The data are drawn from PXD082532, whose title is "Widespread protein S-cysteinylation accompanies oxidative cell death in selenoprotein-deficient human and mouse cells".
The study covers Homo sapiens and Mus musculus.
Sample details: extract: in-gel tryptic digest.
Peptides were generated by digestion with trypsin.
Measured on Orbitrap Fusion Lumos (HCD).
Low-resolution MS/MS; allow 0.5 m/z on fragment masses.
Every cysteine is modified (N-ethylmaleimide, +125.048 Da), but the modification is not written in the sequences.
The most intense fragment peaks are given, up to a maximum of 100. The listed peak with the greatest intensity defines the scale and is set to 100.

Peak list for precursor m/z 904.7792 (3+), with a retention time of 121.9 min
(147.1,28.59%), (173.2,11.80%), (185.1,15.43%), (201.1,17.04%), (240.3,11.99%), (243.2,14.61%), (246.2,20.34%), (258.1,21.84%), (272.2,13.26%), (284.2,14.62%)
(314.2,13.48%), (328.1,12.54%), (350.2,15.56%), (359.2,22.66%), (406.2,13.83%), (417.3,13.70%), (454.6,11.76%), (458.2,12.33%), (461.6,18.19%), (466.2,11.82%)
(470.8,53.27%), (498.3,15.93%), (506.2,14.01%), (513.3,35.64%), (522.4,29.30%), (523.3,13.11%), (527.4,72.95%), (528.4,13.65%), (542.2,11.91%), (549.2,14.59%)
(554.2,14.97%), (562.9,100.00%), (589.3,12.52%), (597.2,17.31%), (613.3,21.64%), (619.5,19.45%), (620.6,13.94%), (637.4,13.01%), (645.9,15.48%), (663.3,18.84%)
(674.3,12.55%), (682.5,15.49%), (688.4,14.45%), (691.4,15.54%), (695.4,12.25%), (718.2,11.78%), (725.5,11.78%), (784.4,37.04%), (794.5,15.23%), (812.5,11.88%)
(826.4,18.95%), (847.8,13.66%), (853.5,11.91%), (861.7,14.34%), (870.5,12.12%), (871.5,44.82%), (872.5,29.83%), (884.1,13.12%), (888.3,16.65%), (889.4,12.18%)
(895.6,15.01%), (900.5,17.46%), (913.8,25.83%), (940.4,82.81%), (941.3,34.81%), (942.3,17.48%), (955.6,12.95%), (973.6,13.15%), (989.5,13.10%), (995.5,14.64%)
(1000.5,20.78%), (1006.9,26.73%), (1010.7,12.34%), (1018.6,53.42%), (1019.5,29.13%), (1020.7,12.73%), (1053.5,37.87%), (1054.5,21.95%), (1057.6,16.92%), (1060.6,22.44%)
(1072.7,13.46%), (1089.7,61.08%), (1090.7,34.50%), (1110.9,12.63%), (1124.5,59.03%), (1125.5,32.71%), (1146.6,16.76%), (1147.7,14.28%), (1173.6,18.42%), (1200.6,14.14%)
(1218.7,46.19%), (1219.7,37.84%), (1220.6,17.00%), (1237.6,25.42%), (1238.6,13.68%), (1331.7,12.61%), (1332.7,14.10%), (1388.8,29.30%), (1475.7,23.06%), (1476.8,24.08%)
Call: AM[Oxidation]AHADPTELALSGLEAFSFDYIVK (prob. 0.99)
Calculated monoisotopic mass: 2711.3153 Da
Error: +0.2 ppm
Matched intensity: 58%
Protein match: Gamma-tubulin complex component 2 (TUBGCP2, Q9BSJ2)
Protein positions: 599-623
Measured neutral mass: 2711.316 Da
Residues whose order the peaks leave open: A1-A5, P7-E9
Matched peaks: y1 (147.1) | b2-18 (201.1) | y2 (246.2) | y3 (359.2) | b9^2 (470.8) | b5 (498.3) | y4 (522.4) | y4 isotope (523.3) | b10^2 (527.4) | b11^2 (562.9) | b6 (613.3) | b12^2 or y5-18 (619.5) | y5 (637.4) | b14^2 (691.4) | y6 (784.4) | b16^2 (812.5) | y7-18 (853.5) | y7 (871.5) | y7 isotope (872.5) | b9 (940.4) | b9 isotope (941.3) | y8-18 (1000.5) | y8 (1018.6) | y8 isotope (1019.5) | b10 (1053.5) | b10 isotope (1054.5) | y9 (1089.7) | y9 isotope (1090.7) | b11 (1124.5) | b11 isotope (1125.5) | y10-18 (1200.6) | y10 (1218.7) | y10 isotope (1219.7) | b12 (1237.6) | b12 isotope (1238.6) | y11 (1331.7) | y12 (1388.8) | y13 (1475.7) | b15-18 (1476.8)